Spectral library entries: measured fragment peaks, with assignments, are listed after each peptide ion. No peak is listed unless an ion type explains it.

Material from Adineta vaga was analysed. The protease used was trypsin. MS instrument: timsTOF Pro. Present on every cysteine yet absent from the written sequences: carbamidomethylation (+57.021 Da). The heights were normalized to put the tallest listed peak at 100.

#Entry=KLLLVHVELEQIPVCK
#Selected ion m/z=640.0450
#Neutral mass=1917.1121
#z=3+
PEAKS
1) 503.268(100) [y4]
2) 839.477(42) [y14^2+ isotope]
3) 704.481(34) [b6]
4) 873.451(31) [y7]
5) 838.981(30) [y14^2+]
6) 567.419(27) [b5]
7) 895.516(27) [y15^2+]
8) 651.892(24) [b11^2+]
9) 352.748(20) [b6^2+]
10) 986.533(19) [y8]
11) 727.385(13) [y6-17]
12) 748.456(13) [b13-17^2+]
13) 466.799(13) [b8^2+]
14) 307.141(12) [y2]
15) 402.276(12) [b7^2+]
16) 587.862(11) [b10^2+]
17) 676.349(11) [y11^2+]
18) 485.255(10) [y8-17^2+]
19) 340.260(10) [int. LLL]
20) 357.159(10) [int. PVC]
21) 806.496(9) [b14^2+]
22) 289.135(9) [y2-18]
23) 687.458(9) [b6-17]
24) 708.433(9) [b12^2+]
25) 744.410(9) [y6]
26) 342.203(8) [int. VEL]
27) 578.859(8) [b10-18^2+]
END
Reliability: 0.99

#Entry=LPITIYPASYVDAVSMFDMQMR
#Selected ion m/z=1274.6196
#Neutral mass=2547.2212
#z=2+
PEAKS
1) 701.424(100) [b6]
2) 538.360(46) [b5]
3) 407.265(25) [b4-18]
4) 425.275(20) [b4]
5) 565.260(20) [y4]
6) 520.351(18) [b5-18]
7) 588.342(17) [int. PITIY]
8) 673.428(17) [a6]
9) 1045.427(14) [y8]
10) 683.418(13) [b6-18]
11) 510.366(11) [a5]
12) 1005.941(10) [y17^2+]
13) 958.398(9) [y7]
14) 680.288(8) [y5]
15) 827.352(7) [y6]
16) 1113.010(6) [y19^2+]
17) 924.399(6) [y16^2+]
18) 1119.612(5) [b10]
19) 798.485(5) [b7]
20) 1429.616(4) [y12]
21) 1144.508(4) [y9]
22) 491.288(4) [int. ITIY]
END
Reliability: 0.99

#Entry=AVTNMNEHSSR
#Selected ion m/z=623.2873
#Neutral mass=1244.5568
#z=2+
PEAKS
1) 538.234(100) [y9^2+]
2) 1075.453(92) [y9]
3) 729.324(66) [y6]
4) 615.285(61) [y5]
5) 974.405(56) [y8]
6) 860.363(54) [y7]
7) 486.243(52) [y4]
8) 614.776(42) [precursor-17^2+]
9) 587.768(32) [y10^2+]
10) 349.182(30) [y3]
11) 712.305(20) [y6-17]
12) 579.256(19) [y10-17^2+]
13) 216.098(18) [int. TN]
14) 957.380(15) [y8-17]
15) 529.718(14) [y9-17^2+]
16) 614.286(14) [precursor-18^2+]
17) 597.268(13) [y5-18]
18) 430.685(12) [y7^2+]
19) 331.170(12) [y3-18]
END
Reliability: 0.99